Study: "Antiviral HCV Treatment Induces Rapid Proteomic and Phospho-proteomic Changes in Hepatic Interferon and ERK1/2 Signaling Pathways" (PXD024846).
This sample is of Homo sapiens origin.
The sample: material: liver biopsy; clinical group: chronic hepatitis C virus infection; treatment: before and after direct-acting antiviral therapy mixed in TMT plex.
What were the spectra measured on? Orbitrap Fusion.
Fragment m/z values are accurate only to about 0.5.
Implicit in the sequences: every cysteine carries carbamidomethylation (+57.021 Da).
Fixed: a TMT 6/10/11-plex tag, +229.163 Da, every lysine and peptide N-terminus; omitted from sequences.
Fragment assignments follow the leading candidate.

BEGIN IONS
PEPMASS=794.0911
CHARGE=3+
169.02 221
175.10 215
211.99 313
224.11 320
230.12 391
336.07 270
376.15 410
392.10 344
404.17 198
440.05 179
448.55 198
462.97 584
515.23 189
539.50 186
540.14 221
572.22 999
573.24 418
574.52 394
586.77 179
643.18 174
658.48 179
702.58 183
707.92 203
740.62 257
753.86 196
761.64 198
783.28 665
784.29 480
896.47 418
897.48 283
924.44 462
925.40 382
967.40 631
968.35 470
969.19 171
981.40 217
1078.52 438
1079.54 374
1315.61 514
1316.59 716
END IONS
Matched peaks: {"175.10": "y1 +R", "515.23": "y4 +QLV", "924.44": "y8", "462.97": "y8 2+", "981.40": "y9 +G", "1078.52": "y10 +P", "540.14": "y10 2+", "1316.59": "y12 +AS(+79.97)", "404.17": "b2 +SS", "572.22": "b4 +PA", "783.28": "b6 +PN", "896.47": "b7 +L", "448.55": "b7 2+", "967.40": "b8 +A", "574.52": "y11-H3PO4 2+", "376.15": "a2", "643.18": "b11-H2O 2+ or b11-NH3 2+", "658.48": "y13-H3PO4 2+ or y12 2+", "761.64": "precursor-H3PO4 3+", "573.24": "b4 iso1", "897.48": "b7 iso1", "968.35": "b8 iso1", "1079.54": "y10 iso1"}
Potential peptides: {"SSPAPNLAPAS(+79.97)PGPAQLQLVR": "99%"}
Elemental formula: C99[13C]4H172N28[15N]O33P
Share of listed intensity explained: 65%
Bond coverage: 11 of 20
Source protein: KN motif and ankyrin repeat domain-containing protein 3 (KANK3, Q6NY19)
Location: 167-187
Protein's organism: Homo sapiens
Stretches of unproven order: S1-S2, P3-A4, P5-N6, A10-S11, P14-L17, Q18-V20